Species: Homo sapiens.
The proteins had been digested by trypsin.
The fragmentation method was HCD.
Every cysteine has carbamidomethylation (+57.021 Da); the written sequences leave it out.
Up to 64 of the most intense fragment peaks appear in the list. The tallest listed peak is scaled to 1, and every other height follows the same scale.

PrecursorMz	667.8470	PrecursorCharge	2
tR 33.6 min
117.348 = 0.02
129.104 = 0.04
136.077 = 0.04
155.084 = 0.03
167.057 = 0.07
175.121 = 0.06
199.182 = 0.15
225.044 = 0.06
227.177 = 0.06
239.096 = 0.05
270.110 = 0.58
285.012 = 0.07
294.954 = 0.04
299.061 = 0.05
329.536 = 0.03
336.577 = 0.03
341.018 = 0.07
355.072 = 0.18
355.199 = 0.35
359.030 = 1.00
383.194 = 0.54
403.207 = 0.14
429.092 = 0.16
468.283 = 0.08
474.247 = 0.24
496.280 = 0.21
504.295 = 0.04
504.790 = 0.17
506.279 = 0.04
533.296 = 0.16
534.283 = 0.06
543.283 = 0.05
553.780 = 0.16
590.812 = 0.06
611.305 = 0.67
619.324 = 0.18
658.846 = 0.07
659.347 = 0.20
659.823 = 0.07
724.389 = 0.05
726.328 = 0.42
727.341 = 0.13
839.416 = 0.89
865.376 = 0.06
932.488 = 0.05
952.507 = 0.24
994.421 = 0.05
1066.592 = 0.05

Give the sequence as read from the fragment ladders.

Neutral mass 1333.679 Da (precursor m/z 667.8470, 2+).

For the y series, read from the C-terminus and start from water plus a proton (19.018):
y1 175.121: +156.103 = R
y 403.207: +228.086 = possibly M + P, or N + N
y 474.247: +71.040 = A
y 611.305: +137.058 = H
y 726.328: +115.023 = D
y 839.416: +113.088 = L/I
y 952.507: +113.091 = L/I
From the last y ion to the whole peptide (MH+): 382.18 = a stretch that the mass alone does not identify

For the b series, read from the N-terminus and start from a proton (1.007):
b2 155.084: +154.077 = possibly G + P
b3 270.110: +115.026 = D
b4 383.194: +113.084 = L/I
b5 496.280: +113.086 = L/I
b7 724.389: +228.109 = possibly D + L/I, or E + V, or M + P
b9 932.488: +208.099 = possibly A + H

These singly charged ions give only part of the sequence: <gap 154.077>DLLLDHA<gap 228.086>R. L stands for leucine or isoleucine, which have the same mass.

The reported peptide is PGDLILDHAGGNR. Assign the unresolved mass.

154.077: PG, 154.074 by calculation
228.086: GGN, 228.086 by calculation
Total: 1333.674 Da calculated, 1333.679 Da from the precursor.

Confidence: 99%
Ions assigned: 175.121 y(1), 403.207 y(4), 474.247 y(5), 611.305 y(6), 726.328 y(7), 839.416 y(8), 952.507 y(9), 533.296 y(10)++, 590.812 y(11)++, 619.324 y(12)++, 155.084 b(2), 270.110 b(3), 383.194 b(4), 496.280 b(5), 724.389 b(7), 932.488 b(9), 355.199 a(4), 468.283 a(5), 658.846 precursor-H2O++, 199.182 internal-LI-CO, 227.177 internal-LI